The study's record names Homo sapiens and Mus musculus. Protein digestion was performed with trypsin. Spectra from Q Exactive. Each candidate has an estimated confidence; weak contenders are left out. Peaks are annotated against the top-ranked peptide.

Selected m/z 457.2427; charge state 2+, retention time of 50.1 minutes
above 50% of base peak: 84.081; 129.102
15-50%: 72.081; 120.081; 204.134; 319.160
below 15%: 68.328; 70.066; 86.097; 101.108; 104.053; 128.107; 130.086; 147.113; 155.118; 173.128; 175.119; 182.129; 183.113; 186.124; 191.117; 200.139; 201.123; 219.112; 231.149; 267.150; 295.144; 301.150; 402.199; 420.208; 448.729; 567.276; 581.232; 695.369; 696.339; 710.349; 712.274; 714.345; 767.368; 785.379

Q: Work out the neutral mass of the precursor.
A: The expression (m/z − 1.00728) × 2 evaluates to 912.471 Da.

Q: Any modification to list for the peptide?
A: Yep: deamidation on N3.

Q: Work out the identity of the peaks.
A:
84.081 Imm-K-NH3
129.102 y1-H2O
204.134 y2
319.160 y3
420.208 y4
785.379 y7
101.108 a1
147.113 y1
448.729 precursor-NH3^2+
130.086 y1-NH3
186.124 y2-H2O
86.097 Imm-L/I
402.199 y4-H2O
301.150 y3-H2O
710.349 b6
767.368 b7

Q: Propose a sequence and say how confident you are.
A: KLN[Deamidated]HTDGK
Confidence: 0.95
Could also be: none

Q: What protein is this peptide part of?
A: Calmodulin-regulated spectrin-associated protein 2 (CAMSAP2, Q08AD1, Homo sapiens), residues 707 to 714 (shared; other genes: 1).